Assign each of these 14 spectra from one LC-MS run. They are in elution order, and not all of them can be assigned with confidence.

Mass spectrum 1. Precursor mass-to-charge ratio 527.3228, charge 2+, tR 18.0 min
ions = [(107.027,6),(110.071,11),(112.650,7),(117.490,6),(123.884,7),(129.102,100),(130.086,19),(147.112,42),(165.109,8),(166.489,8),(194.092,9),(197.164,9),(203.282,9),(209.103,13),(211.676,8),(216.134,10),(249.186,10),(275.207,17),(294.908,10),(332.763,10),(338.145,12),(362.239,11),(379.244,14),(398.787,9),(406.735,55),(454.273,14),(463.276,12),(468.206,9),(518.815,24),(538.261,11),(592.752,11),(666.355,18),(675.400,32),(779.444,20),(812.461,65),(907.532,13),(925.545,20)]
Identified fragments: no assignments
Proposed peptide: no peptide assigned
Observed mass: 1052.631 Da

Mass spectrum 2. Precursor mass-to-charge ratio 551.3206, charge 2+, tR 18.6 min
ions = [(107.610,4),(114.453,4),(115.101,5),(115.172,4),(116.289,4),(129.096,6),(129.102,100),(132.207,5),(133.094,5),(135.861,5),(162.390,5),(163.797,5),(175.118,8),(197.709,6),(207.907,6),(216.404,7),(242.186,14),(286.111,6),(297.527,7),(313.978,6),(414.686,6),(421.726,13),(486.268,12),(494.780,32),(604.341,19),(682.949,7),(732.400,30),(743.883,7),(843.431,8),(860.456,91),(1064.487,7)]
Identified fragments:
m/z 175.118: y1 +R
m/z 604.341: y5
m/z 732.400: y6 +Q
m/z 860.456: y7 +Q
m/z 494.780: y8²⁺ +K
m/z 242.186: b2 +IK
m/z 486.268: y4-NH3
m/z 843.431: y7-NH3
m/z 421.726: y7-H2O²⁺
Proposed peptide: IKQQTNTIR
Probability: 95%
Calculated mass: 1100.6302 Da
Observed mass: 1100.627 Da

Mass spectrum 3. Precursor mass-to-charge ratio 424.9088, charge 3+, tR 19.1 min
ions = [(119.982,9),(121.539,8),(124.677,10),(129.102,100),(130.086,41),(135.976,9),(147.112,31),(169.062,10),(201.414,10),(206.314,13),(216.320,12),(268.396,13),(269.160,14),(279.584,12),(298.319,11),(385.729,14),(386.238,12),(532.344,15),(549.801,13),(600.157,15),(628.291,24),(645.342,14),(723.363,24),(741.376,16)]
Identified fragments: no assignments
Proposed peptide: no peptide assigned
Observed mass: 1271.705 Da

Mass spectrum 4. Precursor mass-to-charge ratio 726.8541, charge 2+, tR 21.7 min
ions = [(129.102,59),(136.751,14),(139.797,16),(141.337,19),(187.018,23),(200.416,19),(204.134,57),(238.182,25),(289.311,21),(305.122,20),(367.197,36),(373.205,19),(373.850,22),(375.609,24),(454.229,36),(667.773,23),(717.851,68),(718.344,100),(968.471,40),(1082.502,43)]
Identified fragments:
m/z 204.134: y2 +GK
m/z 367.197: y3 +Y
m/z 454.229: y4 +S
m/z 968.471: y9
m/z 1082.502: y10 +N
m/z 129.102: y1-H2O
m/z 717.851: p-H2O²⁺
m/z 718.344: p-NH3²⁺
Proposed peptide: QNKNSNALESYGK
Probability: 90%
Calculated mass: 1451.7005 Da
Observed mass: 1451.694 Da

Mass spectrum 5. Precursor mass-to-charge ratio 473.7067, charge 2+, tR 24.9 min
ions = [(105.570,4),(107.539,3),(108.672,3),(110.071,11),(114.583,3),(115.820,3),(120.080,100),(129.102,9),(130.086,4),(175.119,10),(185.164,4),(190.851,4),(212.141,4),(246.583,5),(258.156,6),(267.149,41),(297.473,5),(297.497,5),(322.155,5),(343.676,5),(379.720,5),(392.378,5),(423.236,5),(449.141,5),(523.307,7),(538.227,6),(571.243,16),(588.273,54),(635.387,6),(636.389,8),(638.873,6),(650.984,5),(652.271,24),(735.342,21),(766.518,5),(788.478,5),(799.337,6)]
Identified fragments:
m/z 175.119: y1 +R
m/z 322.155: y2 +M(+15.99)
m/z 538.227: y4 +SE
m/z 652.271: y5 +N
m/z 799.337: y6 +F
m/z 258.156: y2-CH4SO
m/z 588.273: y5-CH4SO
m/z 735.342: y6-CH4SO
m/z 267.149: a2
m/z 120.080: imm. F
Proposed peptide: FFNSEM(+15.99)R
Probability: 90%
Calculated mass: 945.4015 Da
Observed mass: 945.399 Da

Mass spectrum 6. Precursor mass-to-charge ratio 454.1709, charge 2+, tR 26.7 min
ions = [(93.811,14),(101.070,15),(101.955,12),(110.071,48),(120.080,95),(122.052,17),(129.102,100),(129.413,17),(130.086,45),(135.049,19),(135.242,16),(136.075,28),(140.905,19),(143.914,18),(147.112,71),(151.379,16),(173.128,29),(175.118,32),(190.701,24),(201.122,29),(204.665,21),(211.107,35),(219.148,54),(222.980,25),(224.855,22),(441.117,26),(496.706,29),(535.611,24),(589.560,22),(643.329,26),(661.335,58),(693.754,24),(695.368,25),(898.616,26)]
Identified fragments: no assignments
Proposed peptide: none found
Observed mass: 906.327 Da

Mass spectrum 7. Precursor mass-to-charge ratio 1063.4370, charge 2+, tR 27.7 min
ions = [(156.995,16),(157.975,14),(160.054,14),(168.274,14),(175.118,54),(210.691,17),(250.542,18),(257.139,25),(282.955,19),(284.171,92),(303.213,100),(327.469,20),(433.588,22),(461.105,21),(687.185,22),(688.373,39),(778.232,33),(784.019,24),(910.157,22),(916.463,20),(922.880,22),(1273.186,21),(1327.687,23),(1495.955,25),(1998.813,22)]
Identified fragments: no assignments
Proposed peptide: unidentified
Observed mass: 2124.859 Da

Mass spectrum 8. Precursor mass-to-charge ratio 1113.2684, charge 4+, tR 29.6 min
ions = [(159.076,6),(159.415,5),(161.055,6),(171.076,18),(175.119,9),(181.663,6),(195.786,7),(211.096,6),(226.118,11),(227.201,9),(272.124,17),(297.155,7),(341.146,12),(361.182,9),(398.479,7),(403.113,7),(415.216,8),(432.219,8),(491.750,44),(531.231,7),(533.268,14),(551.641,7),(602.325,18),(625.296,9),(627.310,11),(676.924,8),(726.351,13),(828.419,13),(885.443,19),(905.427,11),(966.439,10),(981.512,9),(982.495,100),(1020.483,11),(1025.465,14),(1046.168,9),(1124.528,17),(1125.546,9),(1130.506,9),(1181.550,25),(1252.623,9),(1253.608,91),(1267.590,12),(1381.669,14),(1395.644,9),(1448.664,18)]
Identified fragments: no assignments
Proposed peptide: no confident match
Observed mass: 4449.044 Da

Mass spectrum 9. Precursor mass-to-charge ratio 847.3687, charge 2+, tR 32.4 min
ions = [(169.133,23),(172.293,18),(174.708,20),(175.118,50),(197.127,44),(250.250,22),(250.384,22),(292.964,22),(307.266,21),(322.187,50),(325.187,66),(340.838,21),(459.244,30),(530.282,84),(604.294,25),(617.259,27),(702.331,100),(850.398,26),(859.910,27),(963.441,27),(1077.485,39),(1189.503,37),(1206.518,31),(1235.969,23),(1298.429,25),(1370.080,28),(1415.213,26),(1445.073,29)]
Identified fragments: no assignments
Proposed peptide: no reliable match
Observed mass: 1692.723 Da

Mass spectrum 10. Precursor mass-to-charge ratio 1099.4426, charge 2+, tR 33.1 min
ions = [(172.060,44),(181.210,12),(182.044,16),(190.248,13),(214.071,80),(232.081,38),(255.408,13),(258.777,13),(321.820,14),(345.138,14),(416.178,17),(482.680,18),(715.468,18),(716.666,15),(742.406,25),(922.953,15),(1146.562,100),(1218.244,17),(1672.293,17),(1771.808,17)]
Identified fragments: no assignments
Proposed peptide: none found
Observed mass: 2196.871 Da

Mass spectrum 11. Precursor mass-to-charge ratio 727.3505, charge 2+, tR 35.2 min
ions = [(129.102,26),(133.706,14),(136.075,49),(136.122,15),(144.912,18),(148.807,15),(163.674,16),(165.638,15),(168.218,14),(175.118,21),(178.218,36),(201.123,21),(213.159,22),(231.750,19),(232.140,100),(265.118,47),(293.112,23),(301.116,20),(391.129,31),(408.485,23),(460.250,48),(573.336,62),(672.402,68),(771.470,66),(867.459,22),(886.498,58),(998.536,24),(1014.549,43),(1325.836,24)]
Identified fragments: no assignments
Proposed peptide: not identified
Observed mass: 1452.686 Da

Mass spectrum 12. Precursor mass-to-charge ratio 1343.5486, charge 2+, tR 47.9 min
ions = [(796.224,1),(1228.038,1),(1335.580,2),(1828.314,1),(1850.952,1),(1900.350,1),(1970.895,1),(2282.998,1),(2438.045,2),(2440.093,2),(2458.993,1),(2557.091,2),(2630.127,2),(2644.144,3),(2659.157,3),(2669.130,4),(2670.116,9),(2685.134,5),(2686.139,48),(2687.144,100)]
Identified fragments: no assignments
Proposed peptide: no peptide assigned
Observed mass: 2685.083 Da

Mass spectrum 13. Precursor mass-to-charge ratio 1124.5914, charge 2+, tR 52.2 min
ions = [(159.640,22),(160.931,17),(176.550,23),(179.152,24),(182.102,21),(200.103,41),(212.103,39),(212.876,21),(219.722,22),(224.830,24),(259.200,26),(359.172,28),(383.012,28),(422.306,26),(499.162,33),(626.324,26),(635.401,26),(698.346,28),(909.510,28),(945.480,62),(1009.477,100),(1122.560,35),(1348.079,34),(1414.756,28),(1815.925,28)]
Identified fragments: no assignments
Proposed peptide: unidentified
Observed mass: 2247.168 Da

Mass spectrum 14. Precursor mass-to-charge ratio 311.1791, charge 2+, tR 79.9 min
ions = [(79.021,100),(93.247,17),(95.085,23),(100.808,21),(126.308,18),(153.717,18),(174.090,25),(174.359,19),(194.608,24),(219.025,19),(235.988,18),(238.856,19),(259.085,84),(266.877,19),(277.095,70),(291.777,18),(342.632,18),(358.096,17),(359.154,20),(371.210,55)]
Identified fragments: no assignments
Proposed peptide: no peptide assigned
Observed mass: 620.344 Da

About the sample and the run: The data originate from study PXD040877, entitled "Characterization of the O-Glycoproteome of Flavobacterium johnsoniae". The biological source of the sample is Flavobacterium johnsoniae UW101. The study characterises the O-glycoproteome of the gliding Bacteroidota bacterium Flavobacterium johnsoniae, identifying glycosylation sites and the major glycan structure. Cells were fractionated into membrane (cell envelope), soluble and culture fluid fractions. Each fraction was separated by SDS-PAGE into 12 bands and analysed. Recorded for this sample: strain: UW101; extract: SDS-PAGE gel bands, trypsin digest. Proteins were proteolysed with trypsin. The mass spectrometer was Orbitrap Fusion Lumos.